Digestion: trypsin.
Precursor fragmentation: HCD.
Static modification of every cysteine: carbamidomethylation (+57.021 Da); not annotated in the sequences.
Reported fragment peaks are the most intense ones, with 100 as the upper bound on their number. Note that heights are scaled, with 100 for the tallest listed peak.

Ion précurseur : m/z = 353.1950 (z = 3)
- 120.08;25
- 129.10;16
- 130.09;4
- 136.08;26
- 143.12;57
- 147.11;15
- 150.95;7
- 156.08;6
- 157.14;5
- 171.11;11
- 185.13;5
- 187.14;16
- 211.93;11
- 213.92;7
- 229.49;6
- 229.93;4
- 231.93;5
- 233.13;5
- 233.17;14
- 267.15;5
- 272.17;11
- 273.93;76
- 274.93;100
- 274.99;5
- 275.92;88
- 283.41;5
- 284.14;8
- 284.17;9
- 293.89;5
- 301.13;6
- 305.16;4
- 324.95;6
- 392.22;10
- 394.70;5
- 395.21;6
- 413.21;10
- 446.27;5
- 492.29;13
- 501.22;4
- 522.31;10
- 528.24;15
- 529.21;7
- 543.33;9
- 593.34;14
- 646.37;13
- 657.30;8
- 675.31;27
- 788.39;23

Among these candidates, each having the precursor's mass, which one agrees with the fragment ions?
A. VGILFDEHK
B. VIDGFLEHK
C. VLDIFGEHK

The peptide is VGILFDEHK (A). In terms of matched b and y ions, the counts are 7 for A, 3 for B and 3 for C.

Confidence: high, 99%
Peak assignments: immonium F (120.08); a2 (129.10); y1-NH3 (130.09); y1 (147.11); y2-NH3 (267.15); y2 (284.17); y6++ (394.70); y3-H2O (395.21); y3 (413.21); y4 (528.24); internal FDEH (529.21); y5-H2O (657.30); y5 (675.31); y6 (788.39)